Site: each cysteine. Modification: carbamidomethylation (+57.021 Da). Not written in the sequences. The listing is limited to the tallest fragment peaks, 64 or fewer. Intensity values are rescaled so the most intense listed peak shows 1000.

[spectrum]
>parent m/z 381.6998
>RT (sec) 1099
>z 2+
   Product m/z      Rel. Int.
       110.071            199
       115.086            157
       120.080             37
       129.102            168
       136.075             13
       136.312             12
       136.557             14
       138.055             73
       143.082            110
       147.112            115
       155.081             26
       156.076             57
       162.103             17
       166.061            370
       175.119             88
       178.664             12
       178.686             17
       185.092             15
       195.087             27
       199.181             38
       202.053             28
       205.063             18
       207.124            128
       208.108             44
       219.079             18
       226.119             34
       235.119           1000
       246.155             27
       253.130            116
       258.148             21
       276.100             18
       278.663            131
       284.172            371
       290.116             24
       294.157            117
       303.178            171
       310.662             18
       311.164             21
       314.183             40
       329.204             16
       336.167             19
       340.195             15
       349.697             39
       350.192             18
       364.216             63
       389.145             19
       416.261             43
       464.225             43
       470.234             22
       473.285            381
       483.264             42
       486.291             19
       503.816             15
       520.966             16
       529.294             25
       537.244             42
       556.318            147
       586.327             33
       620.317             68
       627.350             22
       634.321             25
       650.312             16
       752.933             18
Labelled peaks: y1 at 175.119 | y2 at 246.155 | y3 at 303.178 | y4 at 416.261 | y5 at 473.285 | y6 at 620.317 | y6^2 at 310.662 | b2 at 143.082 | b3 at 290.116 | y6-CH4SO at 556.318 | y6-CH4SO^2 at 278.663 | b3-CH4SO at 226.119 | a2 at 115.086 | int(AM[+15.9949]G) at 276.100
Possible sequences:
1) AAM[+15.9949]GLGAR | 0.99
Modified residues: oxidation on M3
Error: -0.5 ppm
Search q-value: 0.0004
Measured neutral mass: 761.385 Da

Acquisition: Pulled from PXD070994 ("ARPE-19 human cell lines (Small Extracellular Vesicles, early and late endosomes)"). This one is from Homo sapiens. Sample conditions: strain: ARPE-19; material: late endosomes; genotype: wild type. The proteins had been digested by trypsin. The instrument in this experiment was Q Exactive HF.